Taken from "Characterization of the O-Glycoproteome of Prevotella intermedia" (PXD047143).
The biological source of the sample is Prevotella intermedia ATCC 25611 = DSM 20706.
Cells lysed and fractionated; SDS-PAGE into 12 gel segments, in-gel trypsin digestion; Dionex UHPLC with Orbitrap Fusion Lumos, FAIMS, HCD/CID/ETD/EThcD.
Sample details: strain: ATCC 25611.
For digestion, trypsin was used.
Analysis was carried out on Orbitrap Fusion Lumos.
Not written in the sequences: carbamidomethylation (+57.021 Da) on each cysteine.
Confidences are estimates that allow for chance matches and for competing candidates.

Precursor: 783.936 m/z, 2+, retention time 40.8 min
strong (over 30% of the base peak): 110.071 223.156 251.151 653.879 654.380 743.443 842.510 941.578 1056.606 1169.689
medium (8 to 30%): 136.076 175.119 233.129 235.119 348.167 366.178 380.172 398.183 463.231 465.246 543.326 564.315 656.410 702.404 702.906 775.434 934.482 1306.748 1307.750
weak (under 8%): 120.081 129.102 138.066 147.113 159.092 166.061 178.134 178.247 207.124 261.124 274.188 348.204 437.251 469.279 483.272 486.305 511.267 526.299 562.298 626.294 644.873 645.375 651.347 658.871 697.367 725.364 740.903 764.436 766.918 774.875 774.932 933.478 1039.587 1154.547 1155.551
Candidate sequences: {"YPHLDVVSLGPTIR": "secure"}
Modifications: none
Chemical formula: C72H115N19O20
Calculated monoisotopic mass: 1565.8566 Da
Share of listed intensity explained: 89%
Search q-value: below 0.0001
Measured neutral mass: 1565.857 Da
Interpreted peaks: y1 at 175.119 | y4 at 486.305 | y5 at 543.326 | y6 at 656.410 | y7 at 743.443 | y8 at 842.510 | y9 at 941.578 | y10 at 1056.606 | y11 at 1169.689 | y12 at 1306.748 | y12++ at 653.879 | y13++ at 702.404 | b2 at 261.124 | b3 at 398.183 | b4 at 511.267 | b5 at 626.294 | b6 at 725.364 | y4-NH3 at 469.279 | y5-NH3 at 526.299 | y10-NH3 at 1039.587 | y12-H2O++ at 644.873 | b3-H2O at 380.172 | a2 at 233.129 | a4 at 483.272 | a6 at 697.367 | precursor-H2O++ at 774.932 | PH-CO internal at 207.124 | HL-CO internal at 223.156 | PH internal at 235.119 | HL internal at 251.151 | PHL internal at 348.204 | HLD internal at 366.178 | PHLD internal at 463.231 | HLDV internal at 465.246 | PHLDV internal at 562.298 | immonium H at 110.071 | immonium Y at 136.076 | y12-H2O++ iso1 at 645.375 | y12++ iso1 at 654.380 | y13++ iso1 at 702.906 | precursor-H2O++ iso1 at 775.434 | y12 iso1 at 1307.750